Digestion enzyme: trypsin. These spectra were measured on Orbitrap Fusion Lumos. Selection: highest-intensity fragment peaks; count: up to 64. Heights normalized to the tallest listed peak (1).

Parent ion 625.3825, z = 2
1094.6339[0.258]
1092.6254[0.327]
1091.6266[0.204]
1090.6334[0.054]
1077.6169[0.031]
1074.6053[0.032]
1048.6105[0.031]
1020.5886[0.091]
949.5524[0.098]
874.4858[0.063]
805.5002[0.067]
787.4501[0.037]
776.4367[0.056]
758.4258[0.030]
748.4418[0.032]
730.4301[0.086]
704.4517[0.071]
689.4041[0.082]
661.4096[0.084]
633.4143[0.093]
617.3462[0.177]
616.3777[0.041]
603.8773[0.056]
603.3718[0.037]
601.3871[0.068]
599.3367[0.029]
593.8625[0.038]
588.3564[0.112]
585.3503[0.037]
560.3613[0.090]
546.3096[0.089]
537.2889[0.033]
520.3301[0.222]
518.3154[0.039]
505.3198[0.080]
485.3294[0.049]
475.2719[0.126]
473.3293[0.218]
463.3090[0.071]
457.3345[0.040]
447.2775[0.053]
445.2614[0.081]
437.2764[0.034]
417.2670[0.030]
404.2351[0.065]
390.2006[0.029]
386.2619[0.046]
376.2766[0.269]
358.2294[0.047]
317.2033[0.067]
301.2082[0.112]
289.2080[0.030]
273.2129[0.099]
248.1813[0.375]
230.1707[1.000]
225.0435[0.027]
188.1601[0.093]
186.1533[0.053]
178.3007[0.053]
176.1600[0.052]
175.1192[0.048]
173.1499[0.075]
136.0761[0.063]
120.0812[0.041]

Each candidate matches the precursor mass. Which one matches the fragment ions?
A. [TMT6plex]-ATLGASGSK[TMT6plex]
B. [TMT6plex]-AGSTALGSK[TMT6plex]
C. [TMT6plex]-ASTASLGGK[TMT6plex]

B, [TMT6plex]-AGSTALGSK[TMT6plex].

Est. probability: 0.99
Fragment ions:
  376.2766 y1
  463.3090 y2
  520.3301 y3
  633.4143 y4
  704.4517 y5
  805.5002 y6
  949.5524 y8
  301.2082 b1
  358.2294 b2
  445.2614 b3
  546.3096 b4
  617.3462 b5
  730.4301 b6
  787.4501 b7
  874.4858 b8
  599.3367 b5-H2O
  273.2129 a1
  417.2670 a3
  518.3154 a4
  616.3777 p-H2O^2
  230.1707 cleaved tag